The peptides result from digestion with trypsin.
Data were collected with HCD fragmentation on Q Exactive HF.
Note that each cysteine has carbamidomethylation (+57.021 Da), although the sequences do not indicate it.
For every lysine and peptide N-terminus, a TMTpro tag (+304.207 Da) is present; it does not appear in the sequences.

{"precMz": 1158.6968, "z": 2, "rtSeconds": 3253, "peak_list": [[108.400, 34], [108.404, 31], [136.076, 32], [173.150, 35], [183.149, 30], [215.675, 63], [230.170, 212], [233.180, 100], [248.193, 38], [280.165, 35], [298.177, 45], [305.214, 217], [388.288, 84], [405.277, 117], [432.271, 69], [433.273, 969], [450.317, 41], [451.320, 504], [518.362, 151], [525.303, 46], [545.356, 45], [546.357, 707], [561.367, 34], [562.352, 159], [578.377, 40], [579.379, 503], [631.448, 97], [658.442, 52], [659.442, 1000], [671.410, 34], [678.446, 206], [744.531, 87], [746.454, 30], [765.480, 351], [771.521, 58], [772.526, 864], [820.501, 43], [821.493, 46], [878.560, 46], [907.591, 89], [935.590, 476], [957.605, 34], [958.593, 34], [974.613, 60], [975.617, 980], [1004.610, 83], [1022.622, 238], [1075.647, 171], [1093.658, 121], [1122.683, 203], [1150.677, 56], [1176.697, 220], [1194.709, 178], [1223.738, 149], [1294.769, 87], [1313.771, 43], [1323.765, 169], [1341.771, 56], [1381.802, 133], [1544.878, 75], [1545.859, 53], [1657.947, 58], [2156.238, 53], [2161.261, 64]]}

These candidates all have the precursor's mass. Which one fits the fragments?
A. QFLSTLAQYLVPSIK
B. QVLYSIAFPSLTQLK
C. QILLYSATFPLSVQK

QILLYSATFPLSVQK (C).

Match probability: 0.99
Fragment annotation: 451.320 y1, 579.379 y2, 678.446 y3, 765.480 y4, 878.560 y5, 975.617 y6, 1122.683 y7, 1223.738 y8, 1294.769 y9, 1381.802 y10, 1544.878 y11, 1657.947 y12, 433.273 b1, 546.357 b2, 659.442 b3, 772.526 b4, 935.590 b5, 1022.622 b6, 1093.658 b7, 1194.709 b8, 1341.771 b9, 561.367 y2-H2O, 562.352 y2-NH3, 957.605 y6-H2O, 958.593 y6-NH3, 1004.610 b6-H2O, 1075.647 b7-H2O, 1176.697 b8-H2O, 1323.765 b9-H2O, 405.277 a1, 518.362 a2, 631.448 a3, 744.531 a4, 907.591 a5, 280.165 internal PLS-H2O, 298.177 internal PLS, 525.303 internal PLSVQ, 136.076 Y immonium, 305.214 cleaved tag